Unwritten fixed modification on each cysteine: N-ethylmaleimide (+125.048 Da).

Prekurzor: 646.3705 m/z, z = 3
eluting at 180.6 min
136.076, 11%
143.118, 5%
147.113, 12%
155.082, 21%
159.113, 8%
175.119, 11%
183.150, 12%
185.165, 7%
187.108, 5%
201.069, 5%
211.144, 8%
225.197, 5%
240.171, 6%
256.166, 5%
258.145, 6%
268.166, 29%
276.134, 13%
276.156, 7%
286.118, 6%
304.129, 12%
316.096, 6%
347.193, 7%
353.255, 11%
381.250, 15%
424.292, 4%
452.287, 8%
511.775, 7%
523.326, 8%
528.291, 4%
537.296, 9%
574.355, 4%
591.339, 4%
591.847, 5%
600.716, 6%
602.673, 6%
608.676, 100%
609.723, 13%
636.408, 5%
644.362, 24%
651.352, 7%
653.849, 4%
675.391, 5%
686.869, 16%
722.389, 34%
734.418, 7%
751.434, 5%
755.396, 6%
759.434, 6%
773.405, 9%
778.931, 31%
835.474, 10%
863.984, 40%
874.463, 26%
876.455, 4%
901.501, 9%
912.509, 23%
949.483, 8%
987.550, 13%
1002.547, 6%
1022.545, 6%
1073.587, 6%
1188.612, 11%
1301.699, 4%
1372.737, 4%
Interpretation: IPGLLAALDATKEPSIAEK [99%]
Modified residues: none; Monoisotopic mass: 1936.0881 Da; Explained intensity: 69%; Cleavages seen: 16 of 18; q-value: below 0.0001; Measured neutral mass: 1936.090 Da; Order not fixed by the main ion series: P14-I16
Marked peaks:
y1 147.11
y2 276.16
y3 347.19
y6 644.36
y7 773.41
y8 901.50
y9 1002.55
y10 1073.59
y10^2 537.30
y11 1188.61
y12 1301.70
y12^2 651.35
y13 1372.74
y13^2 686.87
y14^2 722.39
y15^2 778.93
y16^2 835.47
y17^2 863.98
y18^2 912.51
y18^3 608.68
b2 211.14
b3 268.17
b4 381.25
b7 636.41
y2-H2O 258.15
y7-H2O 755.40
y10-H2O^2 528.29
a2 183.15
a3 240.17
a4 353.26
int. PG 155.08
int. LAA 256.17
int. PGLLA 452.29
int. PGLLAA 523.33

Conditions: Taxon: Drosophila melanogaster. Sample conditions: strain: S2R+; material: cells; genotype: control knockdown (lacZ dsRNA). Peptides were produced with trypsin as the protease. Fragment spectra were generated by HCD and measured on Q Exactive Plus.